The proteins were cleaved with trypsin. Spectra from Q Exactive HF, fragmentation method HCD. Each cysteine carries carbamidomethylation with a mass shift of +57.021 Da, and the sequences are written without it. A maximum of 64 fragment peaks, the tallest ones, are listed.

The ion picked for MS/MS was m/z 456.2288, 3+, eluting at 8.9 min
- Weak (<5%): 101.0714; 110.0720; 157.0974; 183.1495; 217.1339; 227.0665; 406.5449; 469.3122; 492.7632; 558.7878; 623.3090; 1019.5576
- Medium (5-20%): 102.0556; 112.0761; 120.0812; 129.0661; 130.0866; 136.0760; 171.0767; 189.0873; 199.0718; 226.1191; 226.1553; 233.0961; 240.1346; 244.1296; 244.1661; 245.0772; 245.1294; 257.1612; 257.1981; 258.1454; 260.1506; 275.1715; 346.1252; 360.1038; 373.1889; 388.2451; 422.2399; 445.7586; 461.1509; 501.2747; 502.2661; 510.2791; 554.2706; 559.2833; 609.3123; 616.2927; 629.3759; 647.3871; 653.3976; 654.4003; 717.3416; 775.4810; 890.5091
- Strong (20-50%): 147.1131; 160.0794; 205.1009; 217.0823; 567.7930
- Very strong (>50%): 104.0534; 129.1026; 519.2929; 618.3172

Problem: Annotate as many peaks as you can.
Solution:
ion	m/z
y1 +K	147.11
y2 +Q	275.17
y3 +F	422.24
y4 +P	519.29
y4²⁺	260.15
y5 +K	647.39
y6 +K	775.48
y6²⁺	388.25
y7 +D	890.51
y7²⁺	445.76
y8 +E	1019.56
y8²⁺	510.28
y9²⁺ +D	567.79
y10²⁺ +T	618.32
b2 +MT	233.10
y1-H2O	129.10
y1-NH3	130.09
y2-H2O	257.16
y2-NH3	258.15
y4-NH3	502.27
y8-H2O²⁺	501.27
y9-H2O²⁺	558.79
y9-NH3²⁺	559.28
y10-H2O²⁺	609.31
a2	205.10
int TD-CO	189.09
int TD-H2O	199.07
int TD	217.08
int PF-CO	217.13
int KP	226.16
int DE-H2O	227.07
int DK	244.13
int DE	245.08
int PF	245.13
int KK	257.20
int TDE	346.13
int DED	360.10
int PFQ	373.19
int TDED	461.15
immonium Q	101.07
immonium E	102.06
immonium M	104.05
immonium F	120.08

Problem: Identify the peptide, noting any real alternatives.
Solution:
1) MTDEDKKPFQK - 0.99